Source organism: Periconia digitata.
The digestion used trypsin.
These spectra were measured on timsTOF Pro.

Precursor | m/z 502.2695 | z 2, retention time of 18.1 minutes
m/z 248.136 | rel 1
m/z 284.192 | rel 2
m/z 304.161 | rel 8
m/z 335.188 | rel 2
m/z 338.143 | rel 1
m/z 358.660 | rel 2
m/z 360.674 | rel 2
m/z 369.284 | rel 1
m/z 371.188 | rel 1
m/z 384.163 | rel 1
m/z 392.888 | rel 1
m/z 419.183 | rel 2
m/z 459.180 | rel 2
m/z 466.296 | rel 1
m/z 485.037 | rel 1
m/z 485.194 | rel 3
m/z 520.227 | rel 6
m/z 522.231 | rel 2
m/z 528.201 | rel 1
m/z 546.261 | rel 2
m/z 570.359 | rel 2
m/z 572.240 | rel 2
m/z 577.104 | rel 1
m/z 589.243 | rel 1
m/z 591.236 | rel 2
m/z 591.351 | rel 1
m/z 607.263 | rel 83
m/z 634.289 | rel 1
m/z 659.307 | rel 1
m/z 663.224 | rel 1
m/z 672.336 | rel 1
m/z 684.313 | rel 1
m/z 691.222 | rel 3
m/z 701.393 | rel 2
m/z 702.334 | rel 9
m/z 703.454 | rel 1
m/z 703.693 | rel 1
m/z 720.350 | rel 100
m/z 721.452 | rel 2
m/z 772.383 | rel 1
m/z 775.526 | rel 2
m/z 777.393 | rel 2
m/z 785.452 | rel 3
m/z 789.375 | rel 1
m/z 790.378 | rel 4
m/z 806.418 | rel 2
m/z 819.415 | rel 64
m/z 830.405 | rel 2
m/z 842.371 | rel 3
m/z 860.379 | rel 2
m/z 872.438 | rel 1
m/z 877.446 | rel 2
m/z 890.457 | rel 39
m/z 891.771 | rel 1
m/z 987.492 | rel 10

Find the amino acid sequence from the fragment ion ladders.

The 2+ precursor at m/z 502.2695 corresponds to a neutral mass of 1002.524 Da.

From the C-terminus, the y series, with water plus one proton (19.018) as its origin:
y2 304.161: +285.143 = tentatively E + R, or V + W, order unknown
y3 419.183: +115.022 = D
y4 520.227: +101.044 = T
y5 607.263: +87.036 = S
y6 720.350: +113.087 = L/I
y7 819.415: +99.065 = V
y8 890.457: +71.042 = A
Gap between the last y ion and the whole peptide (MH+): 113.07 = L/I

These singly charged ions give only part of the sequence: LAVLSTD<285.143>. Leu and Ile weigh the same, so both are written L.

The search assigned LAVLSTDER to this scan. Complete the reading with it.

285.143 Da is ER, whose residues add up to 285.144.
Calculated mass 1002.535 Da; observed 1002.524 Da.

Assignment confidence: almost certain, 99%
Matched peaks: b3 (284.192); y2 (304.161); y6++ (360.674); y3 (419.183); b5-H2O (466.296); y4 (520.227); y5-H2O (589.243); y5 (607.263); y6-H2O (702.334); y6 (720.350); y7 (819.415); y8-H2O (872.438); y8 (890.457)